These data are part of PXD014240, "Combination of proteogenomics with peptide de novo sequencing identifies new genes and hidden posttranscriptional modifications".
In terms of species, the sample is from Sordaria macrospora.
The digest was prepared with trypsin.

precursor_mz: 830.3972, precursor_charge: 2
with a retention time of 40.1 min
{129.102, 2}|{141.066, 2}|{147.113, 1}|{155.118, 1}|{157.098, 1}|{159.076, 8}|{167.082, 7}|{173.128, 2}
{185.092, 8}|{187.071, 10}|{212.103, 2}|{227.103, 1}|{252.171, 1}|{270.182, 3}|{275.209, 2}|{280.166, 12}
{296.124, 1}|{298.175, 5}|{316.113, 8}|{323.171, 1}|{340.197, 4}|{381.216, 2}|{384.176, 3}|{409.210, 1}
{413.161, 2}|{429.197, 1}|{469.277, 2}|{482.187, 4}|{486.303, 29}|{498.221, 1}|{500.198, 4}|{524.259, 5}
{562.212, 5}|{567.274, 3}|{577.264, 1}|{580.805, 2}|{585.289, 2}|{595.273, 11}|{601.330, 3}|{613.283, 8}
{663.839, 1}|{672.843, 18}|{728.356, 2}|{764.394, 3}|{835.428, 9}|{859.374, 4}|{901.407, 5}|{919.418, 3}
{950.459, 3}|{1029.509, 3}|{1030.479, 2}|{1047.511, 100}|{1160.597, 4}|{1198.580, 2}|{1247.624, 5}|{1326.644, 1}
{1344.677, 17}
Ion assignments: 147.113 (y1 +K); 275.209 (y2 +K); 486.303 (y4 +PN); 601.330 (y5 +D); 764.394 (y6 +Y); 835.428 (y7 +A); 950.459 (y8 +D); 1047.511 (y9 +P); 524.259 (y9^2+); 1160.597 (y10 +I); 580.805 (y10^2+); 1247.624 (y11 +S); 1344.677 (y12 +P); 672.843 (y12^2+); 187.071 (b2 +N[Deamidated]A); 316.113 (b3 +E); 500.198 (b5 +PS); 613.283 (b6 +I); 129.102 (y1-18); 469.277 (y4-17); 409.210 (y7-18^2+); 1029.509 (y9-18); 1030.479 (y9-17); 663.839 (y12-18^2+); 728.356 (y13-18^2+); 482.187 (b5-18); 595.273 (b6-18); 159.076 (a2); 585.289 (a6); 157.098 (internal-PS-28); 167.082 (internal-PS-18); 185.092 (internal-PS); 212.103 (internal-PN); 227.103 (internal-EP); 280.166 (internal-PSI-18); 298.175 (internal-PSI); 340.197 (internal-PNK); 562.212 (internal-PDAYD)
Putative IDs:
#1 N[Deamidated]AEPSIPDAYDPNKK (prob. 98%)
Calculated mass: 1658.7788 Da
Precursor error: +0.6 ppm
Bond coverage: 12 of 14
Protein: Catalase-peroxidase (katG, A0A8S8ZXI8)
Neutral mass: 1658.780 Da